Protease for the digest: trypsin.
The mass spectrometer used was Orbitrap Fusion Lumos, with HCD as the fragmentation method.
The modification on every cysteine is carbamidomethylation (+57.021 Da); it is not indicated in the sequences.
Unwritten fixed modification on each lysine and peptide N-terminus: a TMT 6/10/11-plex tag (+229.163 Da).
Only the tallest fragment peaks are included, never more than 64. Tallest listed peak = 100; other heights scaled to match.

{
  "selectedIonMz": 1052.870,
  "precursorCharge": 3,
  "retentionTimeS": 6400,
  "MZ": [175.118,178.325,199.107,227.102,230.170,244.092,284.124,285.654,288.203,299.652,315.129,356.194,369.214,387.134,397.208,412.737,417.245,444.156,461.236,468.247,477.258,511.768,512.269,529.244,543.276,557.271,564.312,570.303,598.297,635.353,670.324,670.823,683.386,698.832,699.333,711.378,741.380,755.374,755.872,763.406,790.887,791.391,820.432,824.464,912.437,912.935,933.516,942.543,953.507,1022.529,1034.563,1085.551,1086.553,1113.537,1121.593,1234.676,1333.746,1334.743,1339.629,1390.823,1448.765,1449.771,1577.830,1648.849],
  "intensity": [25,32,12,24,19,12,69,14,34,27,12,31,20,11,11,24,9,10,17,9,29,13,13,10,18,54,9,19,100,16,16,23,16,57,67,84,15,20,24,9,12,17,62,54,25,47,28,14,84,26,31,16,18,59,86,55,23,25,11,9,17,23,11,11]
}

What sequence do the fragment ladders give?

The precursor appears at m/z 1052.870 with charge 3+; its neutral mass is 3155.588 Da.

y series read C-terminus first; origin at water plus a proton (19.018):
y1 175.118: +156.100 = R
y2 288.203: +113.085 = L/I
y3 417.245: +129.042 = E
y4 564.312: +147.067 = F
y5 635.353: +71.041 = A
y6 763.406: +128.053 = Q
y7 820.432: +57.026 = G
y8 933.516: +113.084 = L/I
y9 1034.563: +101.047 = T
y10 1121.593: +87.030 = S
y11 1234.676: +113.083 = L/I
y12 1333.746: +99.070 = V
y13 1448.765: +115.019 = D
What is left from the last y ion to MH+: 1707.83 = an unread stretch

b series, N-terminal residue first, counted from a proton (1.007):
b2 461.236: +460.229 = a gap (could be A + C(+57.02), after taking off the terminal +229.16, in either order)
b3 598.297: +137.061 = H
b4 711.378: +113.081 = L/I
b5 824.464: +113.086 = L/I
b6 953.507: +129.043 = E
b7 1113.537: +160.030 = C(+57.02)
b9 1339.629: +226.092 = a gap (could be E + P, in either order)

Given the precursor mass, the b ion at 1339.629 and the y ion at 1448.765 break bonds that are 369.21 apart: an unread stretch

What the steps support is <460.229>HLLEC<226.092><369.21>DVLSTLGQAFELR; they leave the rest open. I and L are not distinguished.

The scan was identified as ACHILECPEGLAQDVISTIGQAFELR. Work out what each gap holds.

[+229.1629]-AC[+57.0215] weighs 460.231, for the gap of 460.229.
PE weighs 226.095, for the gap of 226.092.
GLAQ weighs 369.201, for the gap of 369.21.
Whole peptide: calculated 3155.595 Da, measured 3155.588.

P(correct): 99%
Fragment matches: 175.118 (y1) | 199.107 (int PE-CO) | 227.102 (int PE) | 230.170 (intact tag) | 244.092 (int QD) | 284.124 (int PEG) | 288.203 (y2) | 299.652 (b3++) | 315.129 (int AQD) | 356.194 (b4++) | 387.134 (int ECP) | 397.208 (int PEGL) | 412.737 (b5++) | 417.245 (y3) | 444.156 (int CPEG) | 461.236 (b2) | 468.247 (b6-H2O++) | 477.258 (b6++) | 557.271 (b7++) | 564.312 (y4) | 570.303 (a3) | 598.297 (b3) | 635.353 (y5) | 670.324 (b9++) | 670.823 (b9++ isotope) | 683.386 (a4) | 698.832 (b10++) | 699.333 (b10++ isotope) | 711.378 (b4) | 755.374 (b11++) | 755.872 (b11++ isotope) | 763.406 (y6) | 790.887 (b12++) | 791.391 (b12++ isotope) | 820.432 (y7) | 824.464 (b5) | 912.437 (b14++) | 912.935 (b14++ isotope) | 933.516 (y8) | 953.507 (b6) | 1022.529 (y19++) | 1034.563 (y9) | 1113.537 (b7) | 1121.593 (y10) | 1234.676 (y11) | 1333.746 (y12) | 1334.743 (y12 isotope) | 1339.629 (b9) | 1448.765 (y13) | 1449.771 (y13 isotope)